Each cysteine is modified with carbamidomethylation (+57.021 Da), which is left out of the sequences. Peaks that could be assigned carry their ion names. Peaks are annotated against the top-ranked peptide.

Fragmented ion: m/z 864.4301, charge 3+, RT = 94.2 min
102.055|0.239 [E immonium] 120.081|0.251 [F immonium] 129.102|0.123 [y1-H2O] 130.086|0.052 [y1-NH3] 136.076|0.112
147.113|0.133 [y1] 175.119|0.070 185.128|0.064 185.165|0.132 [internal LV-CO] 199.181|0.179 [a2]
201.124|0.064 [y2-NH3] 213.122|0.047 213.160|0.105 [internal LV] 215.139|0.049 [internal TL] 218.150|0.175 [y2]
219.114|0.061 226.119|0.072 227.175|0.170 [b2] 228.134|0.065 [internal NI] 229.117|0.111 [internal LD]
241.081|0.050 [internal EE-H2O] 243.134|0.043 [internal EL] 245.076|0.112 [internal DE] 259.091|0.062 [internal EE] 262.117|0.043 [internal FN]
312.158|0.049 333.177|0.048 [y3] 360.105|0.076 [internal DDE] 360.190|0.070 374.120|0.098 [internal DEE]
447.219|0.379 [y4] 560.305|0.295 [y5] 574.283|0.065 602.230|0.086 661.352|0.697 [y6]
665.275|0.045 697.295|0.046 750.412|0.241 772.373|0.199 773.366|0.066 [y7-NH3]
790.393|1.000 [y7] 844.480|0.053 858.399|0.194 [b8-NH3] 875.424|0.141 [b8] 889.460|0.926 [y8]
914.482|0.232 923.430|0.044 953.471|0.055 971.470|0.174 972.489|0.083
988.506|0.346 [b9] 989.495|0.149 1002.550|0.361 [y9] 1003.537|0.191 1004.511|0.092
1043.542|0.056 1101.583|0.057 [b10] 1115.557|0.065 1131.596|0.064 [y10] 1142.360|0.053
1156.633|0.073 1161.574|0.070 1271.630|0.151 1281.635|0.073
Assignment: LLFNSEGNILDDEELVETLNDAK
ID confidence: 0.99
Other candidates: none
Modifications: none
Chemical formula: C112H179N27O43
Calculated monoisotopic mass: 2590.2650 Da
Matched intensity: 71%
Cleavages seen: 14 of 22
From protein: Dynein heavy chain at 16F (Dhc16F, Q9VWZ3)
Residues: 3177-3199
Protein's organism: Drosophila melanogaster
Measured neutral mass: 2590.268 Da
Order not shown by the fragments: F3-N8, D11-E13

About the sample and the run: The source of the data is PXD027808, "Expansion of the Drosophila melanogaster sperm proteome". The sample material stems from Drosophila melanogaster. Recorded for this sample: strain: w1118; material: sperm from seminal vesicles; time: 7 days old; medium: cornmeal medium. The protease used was trypsin. For these measurements the instrument was Q Exactive.